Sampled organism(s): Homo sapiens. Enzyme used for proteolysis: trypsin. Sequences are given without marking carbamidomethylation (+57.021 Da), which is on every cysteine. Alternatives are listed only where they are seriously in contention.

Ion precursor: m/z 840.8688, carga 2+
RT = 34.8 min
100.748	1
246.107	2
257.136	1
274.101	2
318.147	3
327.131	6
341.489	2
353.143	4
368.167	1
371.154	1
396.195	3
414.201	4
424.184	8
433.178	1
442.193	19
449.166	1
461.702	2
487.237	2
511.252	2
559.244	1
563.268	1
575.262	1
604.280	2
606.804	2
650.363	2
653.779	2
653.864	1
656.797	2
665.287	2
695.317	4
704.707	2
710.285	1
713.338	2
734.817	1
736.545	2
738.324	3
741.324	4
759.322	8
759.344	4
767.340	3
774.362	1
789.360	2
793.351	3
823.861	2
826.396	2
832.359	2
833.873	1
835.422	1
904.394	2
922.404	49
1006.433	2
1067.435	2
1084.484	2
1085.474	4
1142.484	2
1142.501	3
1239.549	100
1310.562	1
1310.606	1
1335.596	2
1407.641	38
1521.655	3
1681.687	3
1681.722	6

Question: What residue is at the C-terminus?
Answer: H, that is, histidine.

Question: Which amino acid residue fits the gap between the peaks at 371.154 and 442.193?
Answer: Between the peaks lies a gap of 71.039, matching alanine (A), for which the residue mass is 71.037.

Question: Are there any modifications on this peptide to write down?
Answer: No, none to report.

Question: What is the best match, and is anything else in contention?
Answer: DGTPAPGYPSYQQYH
Estimated probability: 0.99
Lower-ranked matches: none found

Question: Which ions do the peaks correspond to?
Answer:
1239.549,y10
922.404,y7
1407.641,y12
442.193,b5
759.322,b8
424.184,b5-H2O
741.324,b8-H2O
353.143,b4-H2O
695.317,y12-H2O++
1085.474,y8
414.201,a5
318.147,PGY internal
767.340,PSYQQY internal
738.324,y5
246.107,a3
461.702,y7++
904.394,y7-H2O
1142.484,y9
832.359,p-NH3++
665.287,PGYPSY internal
274.101,b3
371.154,b4
575.262,y4
1310.562,y11
774.362,y14-H2O++

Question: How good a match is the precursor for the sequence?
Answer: Referenced to the computed m/z of 840.8681, the error is +0.9 ppm.

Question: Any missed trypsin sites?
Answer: There are none.